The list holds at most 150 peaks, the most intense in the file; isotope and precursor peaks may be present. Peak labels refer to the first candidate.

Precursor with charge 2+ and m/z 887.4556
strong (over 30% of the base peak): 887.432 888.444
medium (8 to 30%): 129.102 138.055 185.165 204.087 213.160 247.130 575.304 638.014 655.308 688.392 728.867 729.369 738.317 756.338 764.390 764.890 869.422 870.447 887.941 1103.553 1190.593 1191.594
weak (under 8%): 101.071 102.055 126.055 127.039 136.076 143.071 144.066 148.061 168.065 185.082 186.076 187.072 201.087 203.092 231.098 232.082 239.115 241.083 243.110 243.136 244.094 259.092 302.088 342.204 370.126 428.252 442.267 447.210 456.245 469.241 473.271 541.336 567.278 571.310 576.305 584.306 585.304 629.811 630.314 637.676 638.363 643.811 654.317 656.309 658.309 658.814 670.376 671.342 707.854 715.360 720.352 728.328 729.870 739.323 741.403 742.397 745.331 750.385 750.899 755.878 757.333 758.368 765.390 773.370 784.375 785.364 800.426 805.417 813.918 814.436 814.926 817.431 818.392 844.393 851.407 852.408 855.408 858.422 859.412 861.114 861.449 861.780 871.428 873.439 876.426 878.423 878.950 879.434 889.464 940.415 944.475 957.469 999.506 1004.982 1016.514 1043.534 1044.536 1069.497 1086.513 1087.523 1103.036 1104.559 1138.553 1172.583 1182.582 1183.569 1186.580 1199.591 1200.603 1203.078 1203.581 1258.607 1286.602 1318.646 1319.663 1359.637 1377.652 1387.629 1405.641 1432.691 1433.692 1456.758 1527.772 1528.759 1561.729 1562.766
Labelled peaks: 148.061 y1, 247.130 y2, 447.210 y4, 575.304 y5, 688.392 y6, 817.431 y7, 1016.514 y9, 1103.553 y10, 1190.593 y11, 1318.646 y12, 1432.691 y13, 1561.729 y14, 213.160 b2, 342.204 b3, 456.245 b4, 584.306 b5, 671.342 b6, 758.368 b7, 957.469 b9, 1086.513 b10, 1199.591 b11, 1456.758 b13, 728.867 b13²⁺, 1527.772 b14, 764.390 b14²⁺, 813.918 b15²⁺, 670.376 y6-H2O, 870.447 y8-H2O, 871.428 y8-NH3, 999.506 y9-NH3, 1172.583 y11-H2O, 707.854 y13-H2O²⁺, 567.278 b5-NH3, 654.317 b6-NH3, 1069.497 b10-NH3, 1182.582 b11-NH3, 720.352 b13-NH3²⁺, 755.878 b14-NH3²⁺, 805.417 b15-NH3²⁺, 185.165 a2, 428.252 a4, 878.950 p-NH3²⁺, 442.267 internal AELK, 101.071 Imm-Q, 102.055 Imm-E, 576.305 y5 M+1, 585.304 b5 M+1, 729.369 b13²⁺ M+1, 729.870 b13²⁺ M+2, 764.890 b14²⁺ M+1, 765.390 b14²⁺ M+2, 1087.523 b10 M+1, 1104.559 y10 M+1, 1191.594 y11 M+1, 1200.603 b11 M+1, 1433.692 y13 M+1
Putative peptide: VLENQSSQAELKEAVE
Match probability: 0.99
PTMs: none
Bonds covered: 13 of 15
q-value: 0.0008
From protein: Chromogranin-A (CHGA, P10645)
Species: Homo sapiens
Measured neutral mass: 1772.897 Da

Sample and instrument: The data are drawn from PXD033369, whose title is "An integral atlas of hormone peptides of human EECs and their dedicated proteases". Sampled organism(s): Homo sapiens. The sample: genotype: wild type. No protease digestion was performed before the peptides were measured. Instrument: Orbitrap Exploris 480.